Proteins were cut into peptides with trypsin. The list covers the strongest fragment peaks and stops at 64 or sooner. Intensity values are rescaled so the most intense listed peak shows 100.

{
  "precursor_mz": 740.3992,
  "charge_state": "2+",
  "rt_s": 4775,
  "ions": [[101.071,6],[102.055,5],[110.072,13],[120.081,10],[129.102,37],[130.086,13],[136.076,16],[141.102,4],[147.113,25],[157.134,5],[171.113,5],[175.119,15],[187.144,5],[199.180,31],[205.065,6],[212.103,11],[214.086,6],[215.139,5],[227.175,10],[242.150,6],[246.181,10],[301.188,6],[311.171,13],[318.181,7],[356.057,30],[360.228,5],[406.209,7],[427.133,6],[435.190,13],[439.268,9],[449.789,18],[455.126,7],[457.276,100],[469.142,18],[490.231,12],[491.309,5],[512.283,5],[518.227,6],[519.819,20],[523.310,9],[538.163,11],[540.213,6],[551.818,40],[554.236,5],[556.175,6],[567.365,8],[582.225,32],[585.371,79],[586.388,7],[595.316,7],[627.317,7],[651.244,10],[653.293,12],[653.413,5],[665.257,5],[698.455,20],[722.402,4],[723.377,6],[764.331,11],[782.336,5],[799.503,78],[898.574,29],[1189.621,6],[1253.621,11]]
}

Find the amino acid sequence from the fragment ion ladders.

Precursor m/z = 740.3992, charge = 2+, neutral mass = 1478.784 Da.

y ions in order from the C-terminus, measured from water plus a proton (19.018):
y1 147.113: +128.095 = K
y2 246.181: +99.068 = V
y3 360.228: +114.047 = N
y4 457.276: +97.048 = P
y5 585.371: +128.095 = K
y6 698.455: +113.084 = L/I
y7 799.503: +101.048 = T
y8 898.574: +99.071 = V
y? 1253.621: +355.047 = an unread stretch
End of the y ladder to MH+: 226.17 = perhaps L/I + L/I

b series | from N-terminus | start H+ (1.007):
b2 227.175: +226.168 = perhaps L/I + L/I
b? 435.190: +208.015 = an unread stretch
b? 582.225: +147.035 = M(+15.99)
b? 782.336: +200.111 = a gap that fits L/I + S, or T + V (order open)

So far the sequence reads [226.168][208.015]M(ox)VTLKPNVK, with masses in place of the unread parts. L stands for leucine or isoleucine, which have the same mass.

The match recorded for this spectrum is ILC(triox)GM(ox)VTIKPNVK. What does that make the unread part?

226.168: IL, 226.168 by calculation
208.015: C(triox)G, 208.015 by calculation
Its calculated mass is 1478.784 Da, and the precursor gives 1478.784.

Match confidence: 0.90
Fragment matches:
457.276 → y4
585.371 → y5
799.503 → y7
551.818 → y10++
129.102 → y1-H2O
582.225 → b5
199.180 → a2
356.057 → internal C(triox)GM(ox)
898.574 → y8
147.113 → y1
698.455 → y6
519.819 → y10-CH4SO++
469.142 → internal LC(triox)GM(ox)
449.789 → y8++
435.190 → b4
130.086 → y1-NH3
311.171 → internal PNV
764.331 → b7-H2O
212.103 → internal PN
1253.621 → y11
227.175 → b2
246.181 → y2
439.268 → y4-H2O
523.310 → y9++
455.126 → internal C(triox)GM(ox)V
627.317 → y11++
595.316 → y11-CH4SO++
518.227 → b5-CH4SO
1189.621 → y11-CH4SO
205.065 → internal GM(ox)
215.139 → internal TI
782.336 → b7
187.144 → internal TI-CO
360.228 → y3
491.309 → y9-CH4SO++